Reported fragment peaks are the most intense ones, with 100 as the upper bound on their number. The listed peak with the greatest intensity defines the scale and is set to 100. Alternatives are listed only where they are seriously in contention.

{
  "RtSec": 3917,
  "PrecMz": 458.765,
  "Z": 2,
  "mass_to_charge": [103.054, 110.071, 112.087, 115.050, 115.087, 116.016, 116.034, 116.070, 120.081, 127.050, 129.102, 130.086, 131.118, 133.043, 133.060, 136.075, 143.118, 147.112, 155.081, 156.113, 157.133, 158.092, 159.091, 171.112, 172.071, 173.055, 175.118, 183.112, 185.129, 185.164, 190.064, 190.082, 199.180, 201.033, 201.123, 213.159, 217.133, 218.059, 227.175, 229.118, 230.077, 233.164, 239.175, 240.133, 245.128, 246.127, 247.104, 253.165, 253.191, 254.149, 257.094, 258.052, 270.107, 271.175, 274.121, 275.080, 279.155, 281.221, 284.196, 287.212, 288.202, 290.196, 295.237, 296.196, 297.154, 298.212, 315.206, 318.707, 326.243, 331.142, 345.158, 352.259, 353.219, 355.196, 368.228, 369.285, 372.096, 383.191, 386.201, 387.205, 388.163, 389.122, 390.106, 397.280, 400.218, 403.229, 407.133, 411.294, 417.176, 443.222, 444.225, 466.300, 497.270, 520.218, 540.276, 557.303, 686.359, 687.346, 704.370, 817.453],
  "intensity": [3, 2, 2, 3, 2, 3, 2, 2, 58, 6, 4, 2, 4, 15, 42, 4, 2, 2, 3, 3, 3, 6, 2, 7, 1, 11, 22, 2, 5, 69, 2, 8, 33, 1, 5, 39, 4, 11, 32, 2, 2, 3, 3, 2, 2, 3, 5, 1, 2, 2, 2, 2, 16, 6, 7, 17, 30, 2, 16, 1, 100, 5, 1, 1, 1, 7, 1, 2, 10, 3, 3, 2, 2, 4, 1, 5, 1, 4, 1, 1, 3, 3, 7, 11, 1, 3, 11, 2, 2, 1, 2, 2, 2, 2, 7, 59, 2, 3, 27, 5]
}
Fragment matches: {"288.202": "y2", "185.164": "a2", "557.303": "y5", "120.081": "immonium F", "213.159": "b2", "279.155": "y5(2+)", "704.370": "y6", "175.118": "y1", "270.107": "internal PGD", "173.055": "internal GD", "540.276": "y5-NH3", "271.175": "y2-NH3", "158.092": "y1-NH3", "817.453": "y7", "201.123": "internal DL-CO", "383.191": "internal PGDL", "217.133": "internal FP-CO", "687.346": "y6-NH3", "155.081": "internal PG", "403.229": "y3", "112.087": "immonium R-NH3", "686.359": "y6-H2O", "229.118": "internal DL", "417.176": "internal FPGD", "245.128": "internal FP", "443.222": "y4-NH3", "386.201": "y3-NH3"}
Sequences that fit: {"VLFPGDLR": "99%"}
Elemental formula: C43H69N11O11 | Observed mass: 915.515 Da | Residues the ladder does not order: P4-G5

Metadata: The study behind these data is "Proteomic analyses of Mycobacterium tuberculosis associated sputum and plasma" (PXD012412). Species listed for the study: Mycobacterium tuberculosis and Homo sapiens. Conditions of this sample: extract: FASP tryptic digest. Digest: trypsin. The peptide ions were fragmented by HCD; the mass spectrometer was Q Exactive.